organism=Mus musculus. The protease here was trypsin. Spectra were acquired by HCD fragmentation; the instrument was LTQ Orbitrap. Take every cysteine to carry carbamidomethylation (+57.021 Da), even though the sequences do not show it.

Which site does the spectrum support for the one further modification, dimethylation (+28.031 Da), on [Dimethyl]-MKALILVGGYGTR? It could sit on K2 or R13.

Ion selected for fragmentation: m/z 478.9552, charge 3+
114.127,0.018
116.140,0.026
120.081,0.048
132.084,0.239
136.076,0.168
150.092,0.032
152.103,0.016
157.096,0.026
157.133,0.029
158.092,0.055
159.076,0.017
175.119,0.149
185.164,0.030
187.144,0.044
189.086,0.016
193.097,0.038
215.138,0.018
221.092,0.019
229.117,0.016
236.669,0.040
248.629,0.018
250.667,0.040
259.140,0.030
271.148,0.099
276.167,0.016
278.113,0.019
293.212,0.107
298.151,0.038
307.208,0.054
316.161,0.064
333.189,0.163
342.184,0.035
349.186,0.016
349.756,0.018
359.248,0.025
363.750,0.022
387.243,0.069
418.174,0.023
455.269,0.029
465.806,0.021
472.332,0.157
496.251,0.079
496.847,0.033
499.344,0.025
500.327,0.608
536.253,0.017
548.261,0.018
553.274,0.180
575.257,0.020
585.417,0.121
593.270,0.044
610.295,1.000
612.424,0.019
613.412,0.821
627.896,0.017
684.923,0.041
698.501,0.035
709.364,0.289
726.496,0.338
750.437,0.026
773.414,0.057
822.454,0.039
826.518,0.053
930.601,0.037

b4 at 500.327, y6 at 610.295 and b5 at 613.412 can be matched with the modification on K2, but not with it on R13. Localized to K2: [Dimethyl]-MK[Dimethyl]ALILVGGYGTR.

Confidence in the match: 90%
Peaks accounted for: y1 175.119, y2 276.167, y3 333.189, y4 496.251, y4^2 248.629, y5 553.274, y6 610.295, y7 709.364, y8 822.454, b3 387.243, b4 500.327, b4^2 250.667, b5 613.412, b5^2 307.208, b6 726.496, b6^2 363.750, y1-17 158.092, y2-17 259.140, y3-17 316.161, y6-17 593.270, b2-17^2 150.092, a1 132.084, a3 359.248, a4 472.332, a5 585.417, a6 698.501, internal-VG 157.096, internal-GT 159.076, internal-GY-28 193.097, internal-GY 221.092, internal-GGY 278.113, immonium Y 136.076